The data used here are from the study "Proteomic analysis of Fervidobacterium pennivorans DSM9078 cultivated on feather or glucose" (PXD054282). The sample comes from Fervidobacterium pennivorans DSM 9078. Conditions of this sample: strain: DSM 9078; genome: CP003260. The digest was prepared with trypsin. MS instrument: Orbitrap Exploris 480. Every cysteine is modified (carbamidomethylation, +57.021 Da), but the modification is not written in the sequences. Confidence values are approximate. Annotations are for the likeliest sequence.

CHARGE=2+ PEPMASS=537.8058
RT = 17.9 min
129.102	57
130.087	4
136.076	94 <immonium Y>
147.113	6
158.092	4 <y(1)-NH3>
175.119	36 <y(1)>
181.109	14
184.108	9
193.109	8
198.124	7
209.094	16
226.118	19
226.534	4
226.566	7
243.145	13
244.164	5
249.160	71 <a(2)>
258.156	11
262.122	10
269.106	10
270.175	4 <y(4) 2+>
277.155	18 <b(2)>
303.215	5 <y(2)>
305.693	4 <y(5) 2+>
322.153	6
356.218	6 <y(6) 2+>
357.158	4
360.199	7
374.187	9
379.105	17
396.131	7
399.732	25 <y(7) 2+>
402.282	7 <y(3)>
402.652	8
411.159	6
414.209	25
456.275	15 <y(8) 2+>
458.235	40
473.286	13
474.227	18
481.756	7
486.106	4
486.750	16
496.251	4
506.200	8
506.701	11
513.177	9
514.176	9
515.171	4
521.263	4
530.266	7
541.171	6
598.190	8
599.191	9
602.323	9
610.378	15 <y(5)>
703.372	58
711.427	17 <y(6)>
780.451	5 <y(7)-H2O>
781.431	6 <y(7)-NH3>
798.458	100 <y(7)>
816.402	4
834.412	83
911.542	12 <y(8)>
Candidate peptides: {"YLSTAHVKR": "very high"}
Modifications: none; Elemental formula: C48H79N15O13; Calculated mass: 1073.5982 Da; Precursor error: -1.1 ppm; Intensity explained: 42%; Bonds covered: 8 of 8; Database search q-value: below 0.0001; Source protein: Glycosyltransferase (Ferpe_0502, H9UAU7); Protein positions: 388-396; Residues the ladder does not order: none